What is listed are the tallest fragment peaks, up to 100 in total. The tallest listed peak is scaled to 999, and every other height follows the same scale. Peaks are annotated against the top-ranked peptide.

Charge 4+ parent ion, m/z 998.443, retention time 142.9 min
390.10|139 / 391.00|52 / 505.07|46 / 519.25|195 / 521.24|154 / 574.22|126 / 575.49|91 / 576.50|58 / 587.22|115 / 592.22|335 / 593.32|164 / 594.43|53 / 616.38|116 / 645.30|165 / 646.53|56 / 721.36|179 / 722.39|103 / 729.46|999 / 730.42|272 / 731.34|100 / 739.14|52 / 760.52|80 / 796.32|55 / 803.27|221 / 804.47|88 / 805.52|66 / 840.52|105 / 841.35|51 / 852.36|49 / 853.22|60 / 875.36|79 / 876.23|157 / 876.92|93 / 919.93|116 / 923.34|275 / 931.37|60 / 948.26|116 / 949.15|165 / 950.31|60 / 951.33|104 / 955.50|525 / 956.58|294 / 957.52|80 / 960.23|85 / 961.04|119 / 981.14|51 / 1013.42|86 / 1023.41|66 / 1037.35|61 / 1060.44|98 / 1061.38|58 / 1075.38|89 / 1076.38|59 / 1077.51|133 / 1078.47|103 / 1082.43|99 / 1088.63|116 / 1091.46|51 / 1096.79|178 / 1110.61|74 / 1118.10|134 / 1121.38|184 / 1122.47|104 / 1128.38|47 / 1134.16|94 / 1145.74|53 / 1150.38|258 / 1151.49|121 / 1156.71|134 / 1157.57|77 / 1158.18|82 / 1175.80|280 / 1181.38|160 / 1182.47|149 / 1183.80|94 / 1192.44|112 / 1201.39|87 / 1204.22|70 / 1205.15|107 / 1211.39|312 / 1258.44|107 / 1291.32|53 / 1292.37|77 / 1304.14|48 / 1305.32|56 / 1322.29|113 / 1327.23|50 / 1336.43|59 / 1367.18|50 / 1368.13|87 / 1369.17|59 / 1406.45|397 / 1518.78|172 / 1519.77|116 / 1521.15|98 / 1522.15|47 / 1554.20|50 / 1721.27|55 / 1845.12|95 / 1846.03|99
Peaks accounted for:
m/z 390.10: y3 +QSR
m/z 521.24: y4 +M
m/z 592.22: y5 +A
m/z 721.36: y6 +E
m/z 949.15: y8 +DL
m/z 1322.29: y11 +DEE
m/z 1121.38: y19^2+
m/z 1156.71: y20^2+ +A
m/z 1192.44: y21^2+ +A
m/z 1518.78: y28^2+
m/z 616.38: b4
m/z 729.46: b5 +L
m/z 955.50: b7 +PE
m/z 1181.38: b9 +PE
m/z 1406.45: b12 +PAG
m/z 574.22: y5-18
m/z 931.37: y8-18
m/z 1060.44: y9-18
m/z 919.93: y15^2+ or b17^2+
m/z 1077.51: y18^2+ or b20^2+
m/z 391.00: y3 13C
m/z 593.32: y5 13C
m/z 722.39: y6 13C
m/z 730.42: b5 13C
m/z 950.31: y8 13C
m/z 956.58: b7 13C
m/z 1182.47: b9 13C
Candidate: [+229.1629]-VTDALPEPEPAGAMAASEEGEEEEDEEDLEAMQSR
Confidence: 0.99
Alternatives: none close
Molecular formula: C160[13C]4H257N40[15N]O70S2 | Calculated mass: 3989.7357 Da | Intensity explained: 44% | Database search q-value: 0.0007 | Protein: Charged multivesicular body protein 3 (Chmp3, Q9CQ10) | Observed mass: 3989.743 Da | Order not fixed by the main ion series: V1-A4, P6-E7, P8-E9, P10-G12, A13-M14, S17-E24, D25-E27, D28-L29, Q33-R35

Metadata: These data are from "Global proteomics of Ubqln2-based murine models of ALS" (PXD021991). Species in the dataset: Homo sapiens and Mus musculus. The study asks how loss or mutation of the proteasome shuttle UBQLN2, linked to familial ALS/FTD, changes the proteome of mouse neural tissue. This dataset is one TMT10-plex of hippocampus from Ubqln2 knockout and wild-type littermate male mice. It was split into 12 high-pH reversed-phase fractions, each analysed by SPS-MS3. The sample: material: hippocampus; tmt channels: Ubqln2 knockout and wild type littermates mixed; method: TMT10-plex SPS-MS3, Orbitrap Fusion; fraction: 4. Proteolysis was carried out with trypsin. Acquired with CID fragmentation. The fragment scans are low resolution (about ±0.5 m/z).